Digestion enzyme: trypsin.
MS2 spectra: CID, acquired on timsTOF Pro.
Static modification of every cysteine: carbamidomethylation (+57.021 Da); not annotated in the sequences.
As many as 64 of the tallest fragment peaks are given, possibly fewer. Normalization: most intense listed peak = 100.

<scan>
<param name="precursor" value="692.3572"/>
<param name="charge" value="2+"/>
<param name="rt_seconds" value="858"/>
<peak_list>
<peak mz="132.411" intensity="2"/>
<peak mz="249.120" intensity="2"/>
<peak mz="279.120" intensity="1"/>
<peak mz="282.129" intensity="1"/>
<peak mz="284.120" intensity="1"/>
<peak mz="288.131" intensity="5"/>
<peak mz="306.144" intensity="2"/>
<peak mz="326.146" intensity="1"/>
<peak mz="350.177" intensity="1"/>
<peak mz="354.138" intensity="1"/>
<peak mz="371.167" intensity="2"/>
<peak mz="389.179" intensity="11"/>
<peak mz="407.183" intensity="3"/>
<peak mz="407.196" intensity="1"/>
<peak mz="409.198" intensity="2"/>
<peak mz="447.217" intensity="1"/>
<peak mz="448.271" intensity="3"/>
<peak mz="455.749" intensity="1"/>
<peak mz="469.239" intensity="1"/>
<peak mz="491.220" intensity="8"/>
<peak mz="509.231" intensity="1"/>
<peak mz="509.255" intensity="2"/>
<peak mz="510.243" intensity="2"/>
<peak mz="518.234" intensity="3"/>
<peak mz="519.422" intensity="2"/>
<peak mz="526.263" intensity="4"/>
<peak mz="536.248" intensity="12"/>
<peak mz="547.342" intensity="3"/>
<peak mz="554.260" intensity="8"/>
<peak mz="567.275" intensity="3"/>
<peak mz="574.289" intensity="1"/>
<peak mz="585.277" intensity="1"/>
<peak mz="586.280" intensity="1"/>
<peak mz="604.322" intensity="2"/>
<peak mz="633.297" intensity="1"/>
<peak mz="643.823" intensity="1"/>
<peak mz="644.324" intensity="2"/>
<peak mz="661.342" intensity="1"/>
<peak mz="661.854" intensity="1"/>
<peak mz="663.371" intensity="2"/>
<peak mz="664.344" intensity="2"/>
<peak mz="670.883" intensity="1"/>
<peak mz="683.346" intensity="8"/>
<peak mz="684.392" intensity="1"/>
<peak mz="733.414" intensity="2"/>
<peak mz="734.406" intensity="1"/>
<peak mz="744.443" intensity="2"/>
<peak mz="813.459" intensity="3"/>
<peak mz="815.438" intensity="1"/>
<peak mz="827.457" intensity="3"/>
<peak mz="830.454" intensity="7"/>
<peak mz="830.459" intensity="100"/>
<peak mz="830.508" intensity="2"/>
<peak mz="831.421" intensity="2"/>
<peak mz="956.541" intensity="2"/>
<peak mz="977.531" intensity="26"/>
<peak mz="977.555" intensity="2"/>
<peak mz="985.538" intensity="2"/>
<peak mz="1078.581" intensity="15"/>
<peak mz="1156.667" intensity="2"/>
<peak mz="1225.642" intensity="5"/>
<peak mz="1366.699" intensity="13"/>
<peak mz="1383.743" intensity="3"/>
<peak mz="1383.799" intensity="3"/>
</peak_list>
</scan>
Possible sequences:
- GTFTFPADVTTVK	99%
Mods: none | Monoisotopic mass: 1382.7082 Da | Mass error: -6.0 ppm | Matched intensity: 66% | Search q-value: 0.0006 | Observed mass: 1382.700 Da | Order not fixed by the main ion series: G1-T2, A7-D8, T10-K13
Fragment annotation:
m/z 830.459: y8
m/z 977.531: y9
m/z 1078.581: y10
m/z 536.248: b5-H2O
m/z 389.179: b4-H2O
m/z 683.346: precursor-H2O++
m/z 554.260: b5
m/z 288.131: b3-H2O
m/z 1225.642: y11
m/z 526.263: a5
m/z 547.342: y5
m/z 448.271: y4
m/z 604.322: y11-H2O++
m/z 733.414: y7
m/z 306.144: b3
m/z 407.196: b4
m/z 633.297: b6-H2O